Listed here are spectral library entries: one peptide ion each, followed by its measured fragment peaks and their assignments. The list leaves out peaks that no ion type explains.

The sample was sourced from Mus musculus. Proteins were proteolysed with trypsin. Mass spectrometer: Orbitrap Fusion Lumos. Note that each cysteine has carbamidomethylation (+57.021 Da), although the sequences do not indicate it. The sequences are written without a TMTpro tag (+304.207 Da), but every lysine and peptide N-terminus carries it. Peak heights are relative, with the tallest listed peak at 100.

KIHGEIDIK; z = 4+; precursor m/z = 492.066
110.072 100 imm. H
305.217 13 cleaved tag
329.893 21 b3+++
348.901 22 b4+++
369.264 31 b1++
391.914 24 b5+++
425.806 67 b2++
451.322 73 y1
467.951 6 b7+++
494.335 9 b3++
522.844 8 b4++
564.408 16 y2
587.366 15 b5++
679.438 17 y3
701.422 7 b7++
Match probability: 99%

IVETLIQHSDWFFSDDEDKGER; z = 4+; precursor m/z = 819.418
101.072 19 imm. Q
110.072 88 imm. H
120.082 31 imm. F
159.092 12 imm. W
175.120 21 y1
266.126 12 internal-QH
305.216 13 cleaved tag
390.306 14 a1
397.250 21 y4++
418.300 48 b1
517.371 28 b2
519.287 22 y6++
576.801 16 y7++
646.412 53 b3
729.456 36 b4-H2O
747.458 100 b4
793.495 20 y4
842.533 31 b5-H2O
860.542 75 b5
917.931 25 y12++
973.618 26 b6
1018.970 20 y14++
1354.657 18 y9
Match probability: 99%

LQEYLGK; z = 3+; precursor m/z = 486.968
101.072 4 imm. Q
102.055 13 imm. E
136.076 100 imm. Y
305.215 14 cleaved tag
390.306 9 a1
418.301 37 b1
451.321 20 y1
508.344 59 y2
546.359 37 b2
621.428 11 y3
647.402 13 a3
675.402 60 b3
838.470 9 b4
Match probability: 99%

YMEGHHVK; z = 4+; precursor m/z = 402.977
102.055 26 imm. E
104.053 71 imm. M
110.072 98 imm. H
136.076 74 imm. Y
167.094 7 internal-GH-CO
195.088 11 internal-GH
209.141 11 internal-HV-CO
237.137 9 internal-HV
275.127 6 internal-HH
305.216 72 cleaved tag
306.121 8 internal-EGH-H2O
324.132 16 internal-EGH
332.149 6 internal-GHH
344.229 27 y3++
412.759 6 y4++
440.284 44 a1
451.322 67 y1
461.193 6 internal-EGHH
468.279 100 b1
496.787 7 y6-H2O++
550.391 42 y2
599.321 15 b2
687.449 21 y3
Match probability: 99%

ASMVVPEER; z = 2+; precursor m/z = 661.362
158.092 17 y1-NH3
175.120 100 y1
304.164 65 y2
305.216 57 cleaved tag
356.144 22 internal-PEE
376.256 36 b1
513.233 44 y4-NH3
530.259 51 y4
594.326 58 b3
693.402 58 b4
792.467 43 b5
946.459 18 y8
Match probability: 99%